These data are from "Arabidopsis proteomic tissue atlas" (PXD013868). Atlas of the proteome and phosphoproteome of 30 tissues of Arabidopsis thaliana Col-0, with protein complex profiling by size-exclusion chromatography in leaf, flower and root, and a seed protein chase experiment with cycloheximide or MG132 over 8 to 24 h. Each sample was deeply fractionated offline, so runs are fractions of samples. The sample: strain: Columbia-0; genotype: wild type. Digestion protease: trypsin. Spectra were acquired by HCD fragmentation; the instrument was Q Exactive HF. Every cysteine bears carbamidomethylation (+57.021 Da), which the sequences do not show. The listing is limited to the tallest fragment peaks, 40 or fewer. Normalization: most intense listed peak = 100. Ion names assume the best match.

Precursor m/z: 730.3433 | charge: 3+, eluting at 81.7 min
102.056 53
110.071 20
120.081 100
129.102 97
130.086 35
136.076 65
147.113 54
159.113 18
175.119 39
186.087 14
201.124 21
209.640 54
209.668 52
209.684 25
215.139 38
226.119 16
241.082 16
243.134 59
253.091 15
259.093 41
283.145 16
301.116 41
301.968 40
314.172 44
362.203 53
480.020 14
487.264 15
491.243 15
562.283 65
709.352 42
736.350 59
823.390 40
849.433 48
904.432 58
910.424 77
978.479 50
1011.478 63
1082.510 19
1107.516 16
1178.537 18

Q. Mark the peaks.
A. {"147.113": "y1", "362.203": "y3", "491.243": "y4", "562.283": "y5", "709.352": "y6", "823.390": "y7", "910.424": "y8", "1011.478": "y9", "1082.510": "y10", "736.350": "b6", "849.433": "b7", "978.479": "b8", "1107.516": "b9", "129.102": "y1-H2O", "130.086": "y1-NH3", "201.124": "int(TV)", "215.139": "int(EI-CO)", "241.082": "int(EE-H2O)", "243.134": "int(EI)", "259.093": "int(EE)", "102.056": "immonium E", "120.081": "immonium F", "136.076": "immonium Y"}

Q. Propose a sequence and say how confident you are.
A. KYTVDEIEEATSNFAESQK
Confidence in the match: secure, 99%
Other contenders: -

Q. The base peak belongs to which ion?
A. The ion immonium F accounts for m/z 120.081: the immonium ion of phenylalanine.